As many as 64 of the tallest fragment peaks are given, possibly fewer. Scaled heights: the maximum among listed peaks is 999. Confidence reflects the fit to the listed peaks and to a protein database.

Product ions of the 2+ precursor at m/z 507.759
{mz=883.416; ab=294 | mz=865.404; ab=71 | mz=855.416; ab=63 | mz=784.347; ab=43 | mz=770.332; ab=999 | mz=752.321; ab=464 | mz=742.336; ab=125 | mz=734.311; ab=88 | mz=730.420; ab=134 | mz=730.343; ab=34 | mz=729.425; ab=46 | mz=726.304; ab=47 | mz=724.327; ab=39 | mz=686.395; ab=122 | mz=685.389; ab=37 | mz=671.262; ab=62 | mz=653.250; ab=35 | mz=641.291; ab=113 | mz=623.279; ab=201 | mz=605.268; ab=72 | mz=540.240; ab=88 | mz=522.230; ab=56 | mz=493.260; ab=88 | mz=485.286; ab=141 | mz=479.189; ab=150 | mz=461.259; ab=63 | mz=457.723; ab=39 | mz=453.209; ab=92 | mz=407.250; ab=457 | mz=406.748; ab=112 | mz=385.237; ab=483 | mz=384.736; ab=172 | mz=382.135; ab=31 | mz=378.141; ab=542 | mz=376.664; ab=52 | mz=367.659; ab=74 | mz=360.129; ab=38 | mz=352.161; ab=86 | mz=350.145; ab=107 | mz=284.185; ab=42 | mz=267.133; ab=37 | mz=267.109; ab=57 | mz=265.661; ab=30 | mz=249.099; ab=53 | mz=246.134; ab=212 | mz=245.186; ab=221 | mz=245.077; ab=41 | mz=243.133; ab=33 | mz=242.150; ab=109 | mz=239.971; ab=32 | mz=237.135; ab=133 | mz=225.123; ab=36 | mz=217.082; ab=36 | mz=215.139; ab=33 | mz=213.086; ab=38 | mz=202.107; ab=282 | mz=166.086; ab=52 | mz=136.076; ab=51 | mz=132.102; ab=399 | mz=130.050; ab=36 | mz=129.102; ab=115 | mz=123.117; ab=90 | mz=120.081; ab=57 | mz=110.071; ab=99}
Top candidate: VHDTSTELL (confidence 99%)
Theoretical neutral mass: 1013.5029 Da
Intensity explained: 45%
Bonds covered: 7 of 8
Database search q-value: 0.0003
Protein match: Zinc finger MYM-type protein 1 (ZMYM1, Q5SVZ6)
Residues: 327-335
Peak identities: 132.102 is y1, 245.186 is y2, 237.135 is b2, 352.161 is b3, 453.209 is b4, 540.240 is b5, 641.291 is b6, 770.332 is b7, 883.416 is b8, 522.230 is b5-H2O, 623.279 is b6-H2O, 752.321 is b7-H2O, 376.664 is b7-H2O++, 865.404 is b8-H2O, 742.336 is a7, 855.416 is a8, 215.139 is internal EL-CO, 217.082 is internal DT, 225.123 is internal EL-H2O, 243.133 is internal EL, 110.071 is H immonium

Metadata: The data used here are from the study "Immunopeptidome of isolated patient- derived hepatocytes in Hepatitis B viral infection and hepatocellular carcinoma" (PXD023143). Biological source: Homo sapiens. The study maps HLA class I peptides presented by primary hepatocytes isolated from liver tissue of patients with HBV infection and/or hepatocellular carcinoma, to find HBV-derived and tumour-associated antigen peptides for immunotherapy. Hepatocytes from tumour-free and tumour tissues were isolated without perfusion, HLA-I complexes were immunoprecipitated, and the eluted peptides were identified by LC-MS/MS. Experimental condition: extract: HLA-I bound peptides (immunoprecipitation). Keep in mind that nobody digested this sample with a protease before measuring it. Spectra from Orbitrap Fusion Lumos, fragmentation method HCD.